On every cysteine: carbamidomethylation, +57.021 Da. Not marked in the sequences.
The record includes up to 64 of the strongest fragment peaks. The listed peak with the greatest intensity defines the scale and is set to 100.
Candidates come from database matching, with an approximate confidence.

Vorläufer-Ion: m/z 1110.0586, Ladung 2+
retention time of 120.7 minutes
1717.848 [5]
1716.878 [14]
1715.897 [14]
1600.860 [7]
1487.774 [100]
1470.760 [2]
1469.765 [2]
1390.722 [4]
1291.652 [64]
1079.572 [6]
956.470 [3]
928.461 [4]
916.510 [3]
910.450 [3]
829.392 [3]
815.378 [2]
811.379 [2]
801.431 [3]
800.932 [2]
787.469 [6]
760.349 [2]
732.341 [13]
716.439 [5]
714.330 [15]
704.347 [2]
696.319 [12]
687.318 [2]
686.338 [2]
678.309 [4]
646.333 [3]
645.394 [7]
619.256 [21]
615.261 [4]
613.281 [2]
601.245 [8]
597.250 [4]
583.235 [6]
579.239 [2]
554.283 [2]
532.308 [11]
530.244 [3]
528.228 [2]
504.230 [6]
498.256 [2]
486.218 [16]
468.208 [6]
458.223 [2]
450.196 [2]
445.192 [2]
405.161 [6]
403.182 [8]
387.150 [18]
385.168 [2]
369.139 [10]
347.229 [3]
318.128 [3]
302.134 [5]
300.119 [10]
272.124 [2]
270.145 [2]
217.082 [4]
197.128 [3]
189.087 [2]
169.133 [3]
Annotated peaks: 347.229 -> y3 +SLK; 532.308 -> y5 +GQ; 645.394 -> y6 +L; 787.469 -> y8 +AA; 916.510 -> y9 +E; 1079.572 -> y10 +Y; 1291.652 -> y12 +PD; 646.333 -> y12^2; 1390.722 -> y13 +V; 1487.774 -> y14 +P; 1600.860 -> y15 +L; 800.932 -> y15^2; 1715.897 -> y16 +D; 217.082 -> b2 +DT; 318.128 -> b3 +T; 405.161 -> b4 +S; 504.230 -> b5 +V; 619.256 -> b6 +D; 732.341 -> b7 +L; 829.392 -> b8 +P; 928.461 -> b9 +V; 1469.765 -> y14-H2O; 300.119 -> b3-H2O; 387.150 -> b4-H2O; 486.218 -> b5-H2O; 601.245 -> b6-H2O; 714.330 -> b7-H2O; 811.379 -> b8-H2O; 910.450 -> b9-H2O; 189.087 -> a2; 704.347 -> a7; 169.133 -> PV-CO internal; 197.128 -> PV internal; 272.124 -> EAA internal; 302.134 -> SVD internal; 403.182 -> TSVD internal; 801.431 -> y15^2 iso1; 1470.760 -> y14-H2O iso1
Interpretation: DTTSVDLPVPDYEAALGQSLK
Confidence in the match: toss-up
Close rivals: DTTSVDLPVPDYEAAIGQSLK (toss-up)
Mass alone cannot separate the I and L versions.

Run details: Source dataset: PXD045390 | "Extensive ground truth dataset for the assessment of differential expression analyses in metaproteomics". Proteolysis: trypsin. Instrument: Orbitrap Exploris 480 (fragmentation by HCD).